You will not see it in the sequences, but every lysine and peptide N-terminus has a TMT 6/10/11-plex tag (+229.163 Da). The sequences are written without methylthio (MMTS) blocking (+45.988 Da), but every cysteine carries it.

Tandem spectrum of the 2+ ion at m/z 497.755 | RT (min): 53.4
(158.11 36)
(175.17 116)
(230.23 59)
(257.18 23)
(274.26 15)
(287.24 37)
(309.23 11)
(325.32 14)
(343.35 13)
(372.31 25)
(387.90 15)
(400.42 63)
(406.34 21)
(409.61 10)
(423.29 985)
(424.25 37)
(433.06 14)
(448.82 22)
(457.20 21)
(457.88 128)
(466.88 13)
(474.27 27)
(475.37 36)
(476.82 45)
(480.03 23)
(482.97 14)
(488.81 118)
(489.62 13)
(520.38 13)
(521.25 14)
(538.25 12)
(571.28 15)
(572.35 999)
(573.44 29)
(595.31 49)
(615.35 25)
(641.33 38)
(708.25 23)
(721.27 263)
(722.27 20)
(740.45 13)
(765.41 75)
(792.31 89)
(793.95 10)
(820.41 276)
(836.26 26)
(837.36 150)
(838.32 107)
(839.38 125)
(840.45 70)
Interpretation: GIGDCVR
P(correct): 99%
Other contenders: -
Modified residues: only the fixed ones
Chemical formula: C37[13C]4H72N11[15N]O12S2
Bonds covered: 6 of 6
From protein: Tricarboxylate transport protein, mitochondrial (SLC25A1, P53007)
Position in protein: 66-72
Identified fragments:
158.11,y1-NH3
175.17,y1
257.18,y2-NH3
274.26,y2
287.24,b1
372.31,a2
400.42,b2
423.29,y3
424.25,y3 iso1
457.20,b3
488.81,precursor-H2O++
572.35,b4
573.44,b4 iso1
595.31,y5
721.27,b5
722.27,b5 iso1
820.41,b6

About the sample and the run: Organism(s): Homo sapiens. The protein sample was treated with trypsin for digestion. The peptide ions were fragmented by CID; the mass spectrometer was Orbitrap Fusion Lumos. Expect fragment mass errors of up to 0.5 m/z.